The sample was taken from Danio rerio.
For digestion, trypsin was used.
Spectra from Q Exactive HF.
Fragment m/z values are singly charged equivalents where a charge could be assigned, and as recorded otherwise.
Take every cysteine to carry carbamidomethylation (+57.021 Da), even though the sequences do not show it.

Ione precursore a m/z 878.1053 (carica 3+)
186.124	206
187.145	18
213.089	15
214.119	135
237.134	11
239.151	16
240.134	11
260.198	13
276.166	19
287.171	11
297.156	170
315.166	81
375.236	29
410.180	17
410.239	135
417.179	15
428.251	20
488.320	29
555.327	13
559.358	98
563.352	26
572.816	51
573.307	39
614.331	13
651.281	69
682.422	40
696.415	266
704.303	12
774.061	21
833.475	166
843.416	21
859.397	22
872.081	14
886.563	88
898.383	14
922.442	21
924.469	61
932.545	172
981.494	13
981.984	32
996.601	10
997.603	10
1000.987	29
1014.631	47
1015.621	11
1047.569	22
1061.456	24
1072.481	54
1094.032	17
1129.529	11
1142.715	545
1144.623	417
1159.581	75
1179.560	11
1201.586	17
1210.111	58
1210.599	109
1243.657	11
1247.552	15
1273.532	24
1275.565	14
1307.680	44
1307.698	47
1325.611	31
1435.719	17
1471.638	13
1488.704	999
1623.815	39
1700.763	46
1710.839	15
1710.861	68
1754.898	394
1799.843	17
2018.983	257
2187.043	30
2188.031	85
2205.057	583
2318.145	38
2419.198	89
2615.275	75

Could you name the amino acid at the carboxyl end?
Arginine, symbol R.

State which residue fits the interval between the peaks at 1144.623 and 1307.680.
Gap of 163.057 observed, consistent with residue mass 163.063 for tyrosine (Y).

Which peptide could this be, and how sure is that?
NVTIWGNHSSTQYPDVHHAIVTR [0.99]

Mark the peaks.
b13 1488.70, y19 2205.06, y10 1144.62, y6 696.42, y18 2018.98, a2 186.12, y8 932.55, b3-H2O 297.16, y7 833.48, b4-H2O 410.24, b2 214.12, y5 559.36, y21 2419.20, y19-NH3 2188.03, b3 315.17, y20 2+ 1159.58, y15 1710.86, y16 2+ 924.47, y21 2+ 1210.11, y10 2+ 572.82, b15 1700.76, y11 1307.68, y14 1623.82, y20 2318.15, b12 1325.61, y19-H2O 2187.04, y4 488.32, y3 375.24, y18-H2O 2+ 1000.99, y9 1047.57, b8 922.44, b4 428.25, y2 276.17, y19-H2O 2+ 1094.03, b16 1799.84, y21-NH3 2+ 1201.59, internal PD 213.09, y17 2+ 981.49, b5 614.33, a3 287.17, internal VH 237.13, b20 2+ 1129.53, b11-H2O 1179.56